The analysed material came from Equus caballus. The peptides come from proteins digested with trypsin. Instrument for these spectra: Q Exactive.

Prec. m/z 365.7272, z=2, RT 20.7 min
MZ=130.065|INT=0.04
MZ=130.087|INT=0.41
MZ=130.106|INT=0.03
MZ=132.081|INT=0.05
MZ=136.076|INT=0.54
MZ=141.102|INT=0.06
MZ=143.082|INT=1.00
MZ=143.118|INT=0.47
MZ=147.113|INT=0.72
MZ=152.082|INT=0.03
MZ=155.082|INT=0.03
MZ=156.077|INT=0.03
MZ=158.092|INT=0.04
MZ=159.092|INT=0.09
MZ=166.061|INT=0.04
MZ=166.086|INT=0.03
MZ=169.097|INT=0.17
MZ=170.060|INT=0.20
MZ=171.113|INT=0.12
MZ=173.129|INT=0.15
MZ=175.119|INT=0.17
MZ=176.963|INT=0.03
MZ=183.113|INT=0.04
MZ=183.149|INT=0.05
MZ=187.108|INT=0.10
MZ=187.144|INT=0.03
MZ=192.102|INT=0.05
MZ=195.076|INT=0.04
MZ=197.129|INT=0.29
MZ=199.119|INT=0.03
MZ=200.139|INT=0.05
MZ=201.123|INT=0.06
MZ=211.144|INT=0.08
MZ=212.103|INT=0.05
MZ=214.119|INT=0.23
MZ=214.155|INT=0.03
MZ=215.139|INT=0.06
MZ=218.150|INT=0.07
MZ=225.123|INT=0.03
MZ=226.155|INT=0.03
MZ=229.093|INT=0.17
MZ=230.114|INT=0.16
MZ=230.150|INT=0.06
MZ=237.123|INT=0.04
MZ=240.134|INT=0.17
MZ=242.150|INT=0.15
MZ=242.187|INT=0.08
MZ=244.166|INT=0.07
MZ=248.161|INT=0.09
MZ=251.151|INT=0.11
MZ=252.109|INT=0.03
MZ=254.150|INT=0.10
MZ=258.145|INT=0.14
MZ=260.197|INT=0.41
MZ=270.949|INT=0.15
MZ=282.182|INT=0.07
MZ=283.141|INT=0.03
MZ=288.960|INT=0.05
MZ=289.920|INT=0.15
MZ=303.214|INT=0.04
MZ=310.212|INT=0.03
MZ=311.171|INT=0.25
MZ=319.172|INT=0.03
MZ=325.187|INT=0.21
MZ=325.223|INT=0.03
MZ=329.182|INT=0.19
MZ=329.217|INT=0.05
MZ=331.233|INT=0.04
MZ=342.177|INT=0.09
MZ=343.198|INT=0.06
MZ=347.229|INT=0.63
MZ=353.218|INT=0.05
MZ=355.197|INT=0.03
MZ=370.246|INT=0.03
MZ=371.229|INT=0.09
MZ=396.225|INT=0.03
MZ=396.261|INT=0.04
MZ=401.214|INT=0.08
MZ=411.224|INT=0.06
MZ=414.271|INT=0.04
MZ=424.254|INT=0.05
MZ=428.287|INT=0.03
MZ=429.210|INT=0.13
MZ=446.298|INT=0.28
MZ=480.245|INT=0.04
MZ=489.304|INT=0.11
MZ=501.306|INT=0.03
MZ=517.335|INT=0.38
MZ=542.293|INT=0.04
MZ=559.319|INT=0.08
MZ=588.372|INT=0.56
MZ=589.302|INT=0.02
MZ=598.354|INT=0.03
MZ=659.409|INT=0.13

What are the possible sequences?
AAVSALAK
Reliability: 99%

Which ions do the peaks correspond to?
ion	m/z
y1	147.113
y2	218.150
y3	331.233
y5	489.304
y6	588.372
y7	659.409
b2	143.082
b3	242.150
b4	329.182
y1-NH3	130.087
y2-H2O	200.139
y2-NH3	201.123
b4-H2O	311.171
a3	214.155
AVS-H2O internal	240.134
AVS internal	258.145
SALA internal	343.198
VSAL internal	371.229

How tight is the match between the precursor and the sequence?
Using the theoretical m/z of 365.7265, one obtains an error of +1.9 ppm.

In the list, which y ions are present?
y1, y2, y3, y5, y6 and y7.

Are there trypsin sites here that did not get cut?
There are none.